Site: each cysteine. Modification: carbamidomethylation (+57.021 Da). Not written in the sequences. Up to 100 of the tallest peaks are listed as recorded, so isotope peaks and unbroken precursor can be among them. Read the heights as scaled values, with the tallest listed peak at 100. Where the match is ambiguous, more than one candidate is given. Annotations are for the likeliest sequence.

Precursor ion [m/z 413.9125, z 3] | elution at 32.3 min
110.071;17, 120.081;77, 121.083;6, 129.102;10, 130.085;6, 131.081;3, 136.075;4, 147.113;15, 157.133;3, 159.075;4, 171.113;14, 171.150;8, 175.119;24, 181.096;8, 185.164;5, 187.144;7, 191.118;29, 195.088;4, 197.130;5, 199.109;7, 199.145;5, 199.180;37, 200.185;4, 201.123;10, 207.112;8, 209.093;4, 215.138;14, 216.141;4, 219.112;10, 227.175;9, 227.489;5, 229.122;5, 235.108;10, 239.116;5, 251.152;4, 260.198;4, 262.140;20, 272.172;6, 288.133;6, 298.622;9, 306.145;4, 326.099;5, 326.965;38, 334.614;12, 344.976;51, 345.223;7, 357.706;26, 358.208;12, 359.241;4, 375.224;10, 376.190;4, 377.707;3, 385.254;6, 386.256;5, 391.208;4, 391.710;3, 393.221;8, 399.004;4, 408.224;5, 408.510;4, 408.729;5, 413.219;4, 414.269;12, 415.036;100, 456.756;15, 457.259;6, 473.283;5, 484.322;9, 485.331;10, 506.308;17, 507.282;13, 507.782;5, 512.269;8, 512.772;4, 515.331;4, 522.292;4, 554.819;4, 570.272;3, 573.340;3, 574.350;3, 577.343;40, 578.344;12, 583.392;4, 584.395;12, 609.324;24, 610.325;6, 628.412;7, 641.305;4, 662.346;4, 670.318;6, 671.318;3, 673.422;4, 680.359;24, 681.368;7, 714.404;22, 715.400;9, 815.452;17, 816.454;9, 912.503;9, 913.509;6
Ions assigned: 175.119 y1, 359.241 y3, 506.308 y4, 577.343 y5, 714.404 y6, 357.706 y6^2, 815.452 y7, 912.503 y8, 456.756 y8^2, 507.282 y9^2, 227.175 b2, 554.819 y10-H2O^2, 199.180 a2, 110.071 imm(H), 120.081 imm(F), 121.083 imm(F) isotope, 200.185 a2 isotope, 358.208 y6^2 isotope, 457.259 y8^2 isotope, 507.782 y9^2 isotope, 578.344 y5 isotope, 816.454 y7 isotope, 913.509 y8 isotope
Best match: LLTPTHAFLAR 99%
Mods: none | Elemental formula: C58H94N16O14 | Calculated mass: 1238.7135 Da | Error: +1.7 ppm | Bonds covered: 8 of 10 | Taxon: Bos taurus | Order taken from the database: L9-A10

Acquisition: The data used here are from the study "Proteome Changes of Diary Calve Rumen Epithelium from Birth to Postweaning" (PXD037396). Sample from Bos taurus. Digestion of the proteins employed trypsin. Setup: Q Exactive HF, HCD.